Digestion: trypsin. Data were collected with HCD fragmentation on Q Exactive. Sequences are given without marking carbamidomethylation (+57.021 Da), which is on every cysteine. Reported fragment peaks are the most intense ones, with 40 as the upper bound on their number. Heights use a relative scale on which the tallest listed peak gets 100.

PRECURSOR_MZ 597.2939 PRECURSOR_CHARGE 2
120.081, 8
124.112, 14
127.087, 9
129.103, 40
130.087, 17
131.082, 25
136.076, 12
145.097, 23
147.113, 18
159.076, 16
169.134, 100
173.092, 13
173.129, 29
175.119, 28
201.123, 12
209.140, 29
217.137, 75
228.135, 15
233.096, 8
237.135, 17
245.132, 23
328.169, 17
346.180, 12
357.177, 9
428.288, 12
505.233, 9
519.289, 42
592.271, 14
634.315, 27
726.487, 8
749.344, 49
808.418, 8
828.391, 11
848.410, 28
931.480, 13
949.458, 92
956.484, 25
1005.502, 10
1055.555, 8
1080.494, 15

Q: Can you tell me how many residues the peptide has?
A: 11 residues in total.

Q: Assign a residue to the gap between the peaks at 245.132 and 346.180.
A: The observed gap, 101.048, agrees with the residue mass of threonine (T), 101.048.

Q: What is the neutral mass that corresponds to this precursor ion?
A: 1192.573 Da, where the mass equals 2 times (m/z − 1.00728).

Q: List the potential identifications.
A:
1) IMTVDDSASVR (confidence 0.99)

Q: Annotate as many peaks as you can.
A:
int SA-CO: 131.082
int SA: 159.076
int TV-CO: 173.129
y1: 175.119
int TV: 201.123
a2: 217.137
int MT: 233.096
b2: 245.132
b3-H2O: 328.169
b3: 346.180
y5: 519.289
y6: 634.315
y7: 749.344
y8: 848.410
y9: 949.458
y10: 1080.494

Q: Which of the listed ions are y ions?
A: y1, y5, y6, y7, y8, y9 and y10.

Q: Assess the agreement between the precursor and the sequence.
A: The computed m/z is 597.2952; the error is therefore -2.1 ppm.